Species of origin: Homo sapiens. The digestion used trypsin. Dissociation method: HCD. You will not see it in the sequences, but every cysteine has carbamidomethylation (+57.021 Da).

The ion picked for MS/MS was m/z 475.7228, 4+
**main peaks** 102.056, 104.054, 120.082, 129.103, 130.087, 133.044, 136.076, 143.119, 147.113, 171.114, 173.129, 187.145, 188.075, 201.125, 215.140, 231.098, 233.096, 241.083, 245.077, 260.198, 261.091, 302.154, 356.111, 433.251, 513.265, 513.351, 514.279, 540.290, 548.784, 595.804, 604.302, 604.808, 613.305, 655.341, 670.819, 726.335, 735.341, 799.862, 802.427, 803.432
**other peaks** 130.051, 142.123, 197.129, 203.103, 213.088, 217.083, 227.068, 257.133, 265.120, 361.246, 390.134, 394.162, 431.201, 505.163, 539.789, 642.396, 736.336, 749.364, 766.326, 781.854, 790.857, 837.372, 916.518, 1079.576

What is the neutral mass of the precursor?
(m/z − 1.00728) × 4 = 1898.862 Da.

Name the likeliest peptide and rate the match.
{"GIMEEDEACGRQYTLK": "near certain"}

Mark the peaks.
143.119 -> a2, 513.265 -> y8^2, 548.784 -> y9^2, 147.113 -> y1, 104.054 -> imm(M), 102.056 -> imm(E), 129.103 -> y1-H2O, 130.087 -> y1-NH3, 261.091 -> int ME, 433.251 -> y7^2, 171.114 -> b2, 613.305 -> y10^2, 604.808 -> y10-H2O^2+i, 604.302 -> y10-H2O^2, 136.076 -> imm(Y), 233.096 -> int ME-CO, 187.145 -> int TL-CO, 735.341 -> y12^2, 670.819 -> y11^2, 260.198 -> y2, 799.862 -> y13^2, 245.077 -> int ED, 133.044 -> imm(C(cam)), 726.335 -> y12-H2O^2, 302.154 -> b3, 215.140 -> int TL, 790.857 -> y13-H2O^2, 227.068 -> int ED-H2O, 197.129 -> int TL-H2O, 390.134 -> int MEE, 361.246 -> y3, 265.120 -> int YT, 217.083 -> int ED-CO, 431.201 -> b4, 505.163 -> int MEED

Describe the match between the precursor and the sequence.
We calculate m/z 475.7198, so the error is +6.2 ppm.

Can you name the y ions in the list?
y1, y2, y3, y7, y8, y9, y10, y11, y12 and y13.